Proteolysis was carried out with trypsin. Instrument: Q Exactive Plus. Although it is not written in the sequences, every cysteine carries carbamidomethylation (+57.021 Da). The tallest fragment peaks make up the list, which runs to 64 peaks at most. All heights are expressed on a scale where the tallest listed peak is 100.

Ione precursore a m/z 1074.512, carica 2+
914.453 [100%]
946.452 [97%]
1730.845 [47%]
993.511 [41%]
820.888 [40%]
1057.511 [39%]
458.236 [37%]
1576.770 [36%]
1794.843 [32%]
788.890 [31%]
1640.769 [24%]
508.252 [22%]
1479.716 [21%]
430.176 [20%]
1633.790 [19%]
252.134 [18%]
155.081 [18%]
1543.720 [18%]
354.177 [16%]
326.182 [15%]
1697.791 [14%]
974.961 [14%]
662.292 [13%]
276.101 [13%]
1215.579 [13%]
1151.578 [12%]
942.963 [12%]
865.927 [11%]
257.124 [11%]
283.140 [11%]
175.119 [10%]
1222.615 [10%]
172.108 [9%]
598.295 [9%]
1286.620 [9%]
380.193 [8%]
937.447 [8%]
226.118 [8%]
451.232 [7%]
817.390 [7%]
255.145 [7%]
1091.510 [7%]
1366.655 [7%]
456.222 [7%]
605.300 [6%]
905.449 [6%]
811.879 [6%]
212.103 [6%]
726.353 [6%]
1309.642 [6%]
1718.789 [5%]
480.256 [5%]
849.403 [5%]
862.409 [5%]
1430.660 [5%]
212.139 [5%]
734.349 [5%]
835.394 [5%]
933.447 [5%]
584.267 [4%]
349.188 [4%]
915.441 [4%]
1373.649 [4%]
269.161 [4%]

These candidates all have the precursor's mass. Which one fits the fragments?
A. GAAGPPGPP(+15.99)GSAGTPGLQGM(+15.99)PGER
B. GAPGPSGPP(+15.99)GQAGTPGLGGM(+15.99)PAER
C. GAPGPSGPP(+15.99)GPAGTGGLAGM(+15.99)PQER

A. b and y ion matches: 23 for A, 6 for B and 6 for C.

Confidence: 0.85
Annotated peaks:
155.081: GP internal
172.108: a3
175.119: y1
226.118: AGP internal
252.134: GPP internal
257.124: b4
326.182: a5
349.188: PPGP internal
354.177: b5
430.176: QGM(+15.99)P internal
451.232: b6
458.236: y4
480.256: a7
508.252: b7
598.295: y6-64
605.300: b8
662.292: y6
726.353: y7-64
788.890: y17-64^2
811.879: y17-18^2
820.888: y17^2
849.403: y18^2
862.409: b11
905.449: a12
914.453: y20-64^2
933.447: b12
937.447: y20-18^2
942.963: y21-64^2
946.452: y20^2
974.961: y21^2
993.511: y10-64
1057.511: y10
1091.510: b14
1151.578: y12-64
1215.579: y12
1222.615: y13-64
1286.620: y13
1309.642: y14-64
1373.649: y14
1430.660: y15
1479.716: y16-64
1576.770: y17-64
1633.790: y18-64
1640.769: y17
1697.791: y18
1730.845: y19-64
1794.843: y19